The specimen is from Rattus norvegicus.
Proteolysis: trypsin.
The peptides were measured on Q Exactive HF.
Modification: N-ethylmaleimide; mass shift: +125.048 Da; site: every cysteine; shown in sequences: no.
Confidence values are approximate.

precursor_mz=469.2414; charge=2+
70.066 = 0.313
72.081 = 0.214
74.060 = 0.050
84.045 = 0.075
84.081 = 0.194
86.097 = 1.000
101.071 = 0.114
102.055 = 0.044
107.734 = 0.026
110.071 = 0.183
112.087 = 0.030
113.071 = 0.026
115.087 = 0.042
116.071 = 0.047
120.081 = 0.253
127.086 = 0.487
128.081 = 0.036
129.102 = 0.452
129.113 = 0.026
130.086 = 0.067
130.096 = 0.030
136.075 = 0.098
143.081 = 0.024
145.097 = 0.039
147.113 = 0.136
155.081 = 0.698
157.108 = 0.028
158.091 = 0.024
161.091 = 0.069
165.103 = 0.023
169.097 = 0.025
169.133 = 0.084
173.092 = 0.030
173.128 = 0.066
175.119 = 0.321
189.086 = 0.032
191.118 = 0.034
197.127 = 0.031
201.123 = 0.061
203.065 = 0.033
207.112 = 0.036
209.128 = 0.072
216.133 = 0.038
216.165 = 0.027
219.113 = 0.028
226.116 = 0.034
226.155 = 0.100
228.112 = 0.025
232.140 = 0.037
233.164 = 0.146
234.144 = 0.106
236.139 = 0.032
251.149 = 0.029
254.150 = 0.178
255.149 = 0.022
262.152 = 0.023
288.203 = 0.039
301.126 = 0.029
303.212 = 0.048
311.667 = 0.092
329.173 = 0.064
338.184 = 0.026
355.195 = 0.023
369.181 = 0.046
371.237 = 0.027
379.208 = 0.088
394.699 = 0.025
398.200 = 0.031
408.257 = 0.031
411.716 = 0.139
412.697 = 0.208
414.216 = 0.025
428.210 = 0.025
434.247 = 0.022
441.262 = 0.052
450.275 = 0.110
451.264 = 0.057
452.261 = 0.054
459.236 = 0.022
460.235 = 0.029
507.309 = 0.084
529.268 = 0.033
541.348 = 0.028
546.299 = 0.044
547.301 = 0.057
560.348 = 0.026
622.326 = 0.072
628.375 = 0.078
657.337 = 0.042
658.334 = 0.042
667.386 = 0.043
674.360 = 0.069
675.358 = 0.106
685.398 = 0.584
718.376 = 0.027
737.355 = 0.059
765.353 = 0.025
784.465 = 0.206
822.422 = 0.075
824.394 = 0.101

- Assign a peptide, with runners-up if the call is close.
  #1 ISDDKFGR: very high

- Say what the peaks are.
  175.119: y1 +R | 232.140: y2 +G | 379.208: y3 +F | 622.326: y5 +DK | 311.667: y5++ | 737.355: y6 +D | 369.181: y6++ | 824.394: y7 +S | 412.697: y7++ | 201.123: b2 +IS | 157.108: y1-H2O | 158.091: y1-NH3 | 173.128: a2 | 460.235: parent-H2O++ | 84.081: immonium K-NH3 | 86.097: immonium L/I | 112.087: immonium R-NH3 | 120.081: immonium F | 129.113: immonium R

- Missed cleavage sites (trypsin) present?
  missed=1; after K5.

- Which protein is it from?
  Coatomer subunit delta (Arcn1, Q66H80), residues 305 to 312.

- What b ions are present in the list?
  b2.

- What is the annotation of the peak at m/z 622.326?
  m/z 622.326 is due to y5, that is, the last 5 residues (DKFGR), charge 1+.